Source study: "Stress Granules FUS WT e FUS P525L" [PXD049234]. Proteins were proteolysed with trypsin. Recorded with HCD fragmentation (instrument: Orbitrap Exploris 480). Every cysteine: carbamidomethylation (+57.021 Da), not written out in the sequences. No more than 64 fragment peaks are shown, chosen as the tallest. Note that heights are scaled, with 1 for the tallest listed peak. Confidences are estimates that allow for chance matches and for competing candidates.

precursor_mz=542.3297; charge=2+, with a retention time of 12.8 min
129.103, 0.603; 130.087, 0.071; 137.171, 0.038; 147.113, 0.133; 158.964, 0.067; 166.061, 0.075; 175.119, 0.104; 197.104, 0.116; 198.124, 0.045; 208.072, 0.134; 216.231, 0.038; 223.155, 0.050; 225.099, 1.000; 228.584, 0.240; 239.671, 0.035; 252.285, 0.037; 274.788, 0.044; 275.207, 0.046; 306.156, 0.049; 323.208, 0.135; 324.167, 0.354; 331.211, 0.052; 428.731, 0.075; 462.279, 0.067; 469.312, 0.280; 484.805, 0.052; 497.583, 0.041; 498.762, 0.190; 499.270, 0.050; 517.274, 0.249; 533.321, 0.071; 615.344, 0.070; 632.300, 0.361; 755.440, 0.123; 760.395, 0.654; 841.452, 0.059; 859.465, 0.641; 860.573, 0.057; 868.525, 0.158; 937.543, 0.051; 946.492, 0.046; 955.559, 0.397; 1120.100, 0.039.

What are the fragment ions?
y1 +K (147.113); y2 +K (275.207); y4 +PP (469.312); y7 +GTQ (755.440); y8 +L (868.525); y9 +S (955.559); b6 (615.344); b9 +PPK (937.543); y1-18 (129.103); y1-17 (130.087); b2-18 (198.124); prec-18^2 (533.321); PPK internal (323.208)

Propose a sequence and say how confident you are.
KSLGTQPPKK
Certainty: very high

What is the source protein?
Nucleolar and coiled-body phosphoprotein 1 (NOLC1, Q14978), residues 302 to 311.

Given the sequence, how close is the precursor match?
Against the calculated m/z of 542.3297, the error is 0.0 ppm.

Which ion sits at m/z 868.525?
m/z 868.525 represents y8, namely the last 8 residues (LGTQPPKK), charge 1+.

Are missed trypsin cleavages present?
2 skipped, after K1 and K9.